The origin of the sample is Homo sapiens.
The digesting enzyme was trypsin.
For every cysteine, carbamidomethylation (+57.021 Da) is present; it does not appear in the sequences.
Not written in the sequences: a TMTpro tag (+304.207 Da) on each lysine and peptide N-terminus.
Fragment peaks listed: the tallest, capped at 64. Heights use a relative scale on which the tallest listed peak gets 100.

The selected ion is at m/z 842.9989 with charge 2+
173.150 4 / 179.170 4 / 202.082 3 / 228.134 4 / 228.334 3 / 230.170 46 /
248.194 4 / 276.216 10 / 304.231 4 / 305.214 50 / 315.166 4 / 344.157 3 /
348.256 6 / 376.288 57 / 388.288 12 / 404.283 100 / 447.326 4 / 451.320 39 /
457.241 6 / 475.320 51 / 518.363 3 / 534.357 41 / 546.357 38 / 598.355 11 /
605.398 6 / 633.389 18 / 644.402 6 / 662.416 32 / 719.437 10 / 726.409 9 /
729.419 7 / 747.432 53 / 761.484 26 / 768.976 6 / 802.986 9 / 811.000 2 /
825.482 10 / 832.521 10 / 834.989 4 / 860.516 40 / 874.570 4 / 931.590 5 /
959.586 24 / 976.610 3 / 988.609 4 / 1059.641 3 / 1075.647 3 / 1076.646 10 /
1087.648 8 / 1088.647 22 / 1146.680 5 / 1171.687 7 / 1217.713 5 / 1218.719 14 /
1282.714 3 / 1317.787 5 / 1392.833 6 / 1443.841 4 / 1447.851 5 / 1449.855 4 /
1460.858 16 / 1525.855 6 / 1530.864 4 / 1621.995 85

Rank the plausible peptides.
VAASNIVQM(+15.99)K
Conf.: very high
Alternative assignments: -

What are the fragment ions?
202.082: internal-SN
228.134: internal-NI
305.214: cleaved tag
315.166: internal-SNI
344.157: internal-AASN
376.288: a1
404.283: b1
447.326: a2
451.320: y1
475.320: b2
518.363: a3
534.357: y2-CH4SO
546.357: b3
598.355: y2
605.398: a4
633.389: b4
662.416: y3-CH4SO
719.437: a5
726.409: y3
729.419: b5-H2O
747.432: b5
761.484: y4-CH4SO
811.000: p-CH4SO++
825.482: y4
832.521: a6
860.516: b6
874.570: y5-CH4SO
931.590: a7
959.586: b7
988.609: y6-CH4SO
1059.641: a8
1075.647: y7-CH4SO
1087.648: b8
1146.680: y8-CH4SO
1217.713: y9-CH4SO

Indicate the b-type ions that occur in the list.
b1, b2, b3, b4, b5, b6, b7 and b8.

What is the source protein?
Proteasome subunit beta type-2 (PSMB2, P49721), residues 20 to 29.

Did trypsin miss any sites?
The peptide contains none.

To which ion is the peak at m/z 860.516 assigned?
At m/z 860.516: b6, corresponding to the first 6 residues (VAASNI), charge 1+.